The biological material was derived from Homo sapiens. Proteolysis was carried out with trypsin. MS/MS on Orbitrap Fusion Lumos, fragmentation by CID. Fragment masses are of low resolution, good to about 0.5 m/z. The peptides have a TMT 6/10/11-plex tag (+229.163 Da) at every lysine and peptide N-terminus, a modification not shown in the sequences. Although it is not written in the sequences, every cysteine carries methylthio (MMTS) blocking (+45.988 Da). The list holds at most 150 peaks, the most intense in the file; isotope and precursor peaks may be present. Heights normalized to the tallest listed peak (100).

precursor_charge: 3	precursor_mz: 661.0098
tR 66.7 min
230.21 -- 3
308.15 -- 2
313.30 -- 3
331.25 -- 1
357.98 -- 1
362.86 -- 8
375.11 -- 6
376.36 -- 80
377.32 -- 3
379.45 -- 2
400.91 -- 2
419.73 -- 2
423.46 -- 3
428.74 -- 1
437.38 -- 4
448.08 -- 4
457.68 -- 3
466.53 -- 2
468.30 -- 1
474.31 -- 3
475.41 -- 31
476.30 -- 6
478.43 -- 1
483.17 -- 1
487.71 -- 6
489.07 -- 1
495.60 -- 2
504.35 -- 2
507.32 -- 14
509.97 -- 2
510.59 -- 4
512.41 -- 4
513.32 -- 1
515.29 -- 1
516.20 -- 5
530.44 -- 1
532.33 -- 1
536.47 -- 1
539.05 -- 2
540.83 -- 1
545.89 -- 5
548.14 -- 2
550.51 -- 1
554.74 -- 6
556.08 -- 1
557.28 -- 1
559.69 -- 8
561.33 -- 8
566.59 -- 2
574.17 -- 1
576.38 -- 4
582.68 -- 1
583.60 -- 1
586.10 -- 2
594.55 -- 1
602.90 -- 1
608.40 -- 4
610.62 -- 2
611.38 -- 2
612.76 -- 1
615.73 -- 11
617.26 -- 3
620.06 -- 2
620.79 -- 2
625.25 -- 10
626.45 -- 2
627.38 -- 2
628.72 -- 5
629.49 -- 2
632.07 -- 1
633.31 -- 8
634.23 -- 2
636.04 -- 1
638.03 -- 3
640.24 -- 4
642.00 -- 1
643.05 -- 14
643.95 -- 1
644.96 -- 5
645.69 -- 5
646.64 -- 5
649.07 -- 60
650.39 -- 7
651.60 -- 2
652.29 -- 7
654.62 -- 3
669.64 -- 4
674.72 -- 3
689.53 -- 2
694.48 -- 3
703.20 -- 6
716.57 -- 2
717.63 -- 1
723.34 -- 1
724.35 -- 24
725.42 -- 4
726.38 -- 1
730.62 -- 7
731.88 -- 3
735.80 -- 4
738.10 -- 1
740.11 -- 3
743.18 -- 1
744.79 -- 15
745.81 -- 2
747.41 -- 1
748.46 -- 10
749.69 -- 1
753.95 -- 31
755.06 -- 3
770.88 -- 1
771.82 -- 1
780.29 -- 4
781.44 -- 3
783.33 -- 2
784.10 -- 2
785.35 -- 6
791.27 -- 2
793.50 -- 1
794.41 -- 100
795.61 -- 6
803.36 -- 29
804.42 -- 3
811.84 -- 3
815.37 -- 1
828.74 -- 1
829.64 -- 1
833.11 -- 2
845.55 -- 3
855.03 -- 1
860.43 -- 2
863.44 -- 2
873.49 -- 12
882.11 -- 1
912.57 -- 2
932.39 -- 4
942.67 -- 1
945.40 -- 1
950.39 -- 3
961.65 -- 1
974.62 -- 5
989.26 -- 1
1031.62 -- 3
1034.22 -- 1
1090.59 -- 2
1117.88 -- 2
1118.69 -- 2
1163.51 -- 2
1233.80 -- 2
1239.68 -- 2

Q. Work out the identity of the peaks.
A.
- y1, 376.36
- y2, 475.41
- y3, 576.38
- y4, 633.31
- y5, 748.46
- y6, 863.44
- y7, 950.39
- y8++, 504.35
- b3, 512.41
- b4, 625.25
- b5, 724.35
- b6, 873.49
- b7, 974.62
- b8, 1031.62
- b9, 1118.69
- b13++, 753.95
- b14++, 803.36
- b8-H2O++, 507.32
- b13-H2O++, 744.79
- b14-H2O++, 794.41
- y1 M+1, 377.32
- y2 M+1, 476.30
- b3 M+1, 513.32
- b4 M+1, 626.45
- y4 M+1, 634.23
- b5 M+1, 725.42

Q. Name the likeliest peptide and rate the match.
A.
  GPQLVCTGSDDGTVK [almost certain, 99%]

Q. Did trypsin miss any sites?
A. It has none.

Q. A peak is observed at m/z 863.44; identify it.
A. mz=863.44; ion=y6; description=the last 6 residues (DDGTVK), charge 1+

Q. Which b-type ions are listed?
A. b3, b4, b5, b6, b7, b8, b9, b13 and b14.